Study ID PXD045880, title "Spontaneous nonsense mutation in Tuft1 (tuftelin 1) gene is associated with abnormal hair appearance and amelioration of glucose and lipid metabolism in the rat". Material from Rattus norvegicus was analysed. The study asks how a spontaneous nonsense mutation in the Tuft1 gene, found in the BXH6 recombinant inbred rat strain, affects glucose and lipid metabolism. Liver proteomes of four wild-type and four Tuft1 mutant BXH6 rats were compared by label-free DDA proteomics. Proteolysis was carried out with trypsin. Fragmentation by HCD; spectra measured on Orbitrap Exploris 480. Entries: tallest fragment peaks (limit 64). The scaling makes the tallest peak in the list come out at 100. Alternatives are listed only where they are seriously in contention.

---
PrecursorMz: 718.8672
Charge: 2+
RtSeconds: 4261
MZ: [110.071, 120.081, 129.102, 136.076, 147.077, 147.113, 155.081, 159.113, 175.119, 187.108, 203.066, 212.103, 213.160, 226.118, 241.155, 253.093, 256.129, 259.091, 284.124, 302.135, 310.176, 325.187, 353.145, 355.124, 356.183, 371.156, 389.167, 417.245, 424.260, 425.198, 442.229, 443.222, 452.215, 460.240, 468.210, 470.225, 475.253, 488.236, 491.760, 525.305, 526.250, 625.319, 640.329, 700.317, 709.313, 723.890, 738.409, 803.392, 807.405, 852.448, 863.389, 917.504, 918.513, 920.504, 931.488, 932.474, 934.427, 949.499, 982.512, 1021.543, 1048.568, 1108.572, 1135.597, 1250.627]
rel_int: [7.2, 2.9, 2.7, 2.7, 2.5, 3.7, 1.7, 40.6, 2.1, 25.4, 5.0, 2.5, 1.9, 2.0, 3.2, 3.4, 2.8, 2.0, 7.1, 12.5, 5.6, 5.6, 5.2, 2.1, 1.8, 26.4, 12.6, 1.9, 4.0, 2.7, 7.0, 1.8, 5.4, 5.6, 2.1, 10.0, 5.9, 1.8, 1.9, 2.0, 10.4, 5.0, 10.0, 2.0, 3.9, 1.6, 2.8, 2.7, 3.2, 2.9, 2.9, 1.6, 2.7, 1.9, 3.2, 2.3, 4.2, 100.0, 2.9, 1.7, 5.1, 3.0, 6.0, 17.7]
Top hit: SVDSVPNLVTDYK
Estimated confidence: confident, 99%
Other possibilities: none
Elemental formula: C63H101N15O23
Calculated mass: 1435.7195 Da
Error: +0.3 ppm
From protein: All-trans-retinol dehydrogenase [NAD(+)] ADH4 (Adh4, Q64563)
Protein positions: 327-339
Organism: Rattus norvegicus
Order not fixed by the main ion series: S1-V2, T10-D11
Peak annotations:
129.102  y1-H2O
136.076  imm. Y
147.113  y1
159.113  a2
187.108  b2
203.066  internal DS
212.103  internal PN
213.160  internal LV
284.124  b3-H2O
302.135  b3
310.176  y2
325.187  internal PNL
371.156  b4-H2O
389.167  b4
460.240  a5
470.225  b5-H2O
475.253  y8²⁺
488.236  b5
525.305  internal PNLVT
526.250  y4
625.319  y5
640.329  internal PNLVTD
738.409  y6
852.448  y7
931.488  y8-H2O
932.474  y8-NH3
949.499  y8
1048.568  y9
1135.597  y10
1250.627  y11